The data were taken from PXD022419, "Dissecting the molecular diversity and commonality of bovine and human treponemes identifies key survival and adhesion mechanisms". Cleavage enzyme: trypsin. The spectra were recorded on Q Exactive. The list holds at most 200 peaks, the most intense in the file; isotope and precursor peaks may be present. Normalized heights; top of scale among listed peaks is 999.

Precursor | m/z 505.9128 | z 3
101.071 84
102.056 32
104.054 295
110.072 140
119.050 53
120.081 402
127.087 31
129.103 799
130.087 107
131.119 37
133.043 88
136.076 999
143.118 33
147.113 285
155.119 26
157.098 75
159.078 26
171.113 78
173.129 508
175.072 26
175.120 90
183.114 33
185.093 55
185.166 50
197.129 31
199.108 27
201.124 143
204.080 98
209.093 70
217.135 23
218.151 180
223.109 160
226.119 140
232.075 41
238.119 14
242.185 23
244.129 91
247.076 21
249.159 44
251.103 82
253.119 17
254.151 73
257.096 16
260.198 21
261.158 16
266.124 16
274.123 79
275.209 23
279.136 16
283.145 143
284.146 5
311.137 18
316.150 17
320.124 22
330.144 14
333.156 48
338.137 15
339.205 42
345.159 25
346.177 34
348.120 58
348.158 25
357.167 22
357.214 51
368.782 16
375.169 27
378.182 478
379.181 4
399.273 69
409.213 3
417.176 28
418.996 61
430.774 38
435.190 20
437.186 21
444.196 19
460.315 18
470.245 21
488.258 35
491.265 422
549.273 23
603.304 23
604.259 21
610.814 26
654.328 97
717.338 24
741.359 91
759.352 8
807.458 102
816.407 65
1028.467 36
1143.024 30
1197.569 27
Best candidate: MDKITADSYLC(+57.02)AK (prob. 99%)
Chemical formula: C64H106N16O22S2; Matched intensity: 51%; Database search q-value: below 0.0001; Order not fixed by the main ion series: M1-D2, T5-D7
Peak assignments: 104.054 [imm(M)], 129.103 [y1-18], 130.087 [y1-17], 133.043 [imm(C(cam))], 136.076 [imm(Y)], 147.113 [y1], 201.124 [y2-17], 218.151 [y2], 247.076 [b2], 345.159 [internal LC(+57.02)A], 357.214 [internal DKI], 375.169 [b3], 378.182 [y3], 379.181 [y3+i], 437.186 [internal YLC(+57.02)], 470.245 [b4-18], 488.258 [b4], 491.265 [y4], 654.328 [y5], 741.359 [y6], 1028.467 [y9]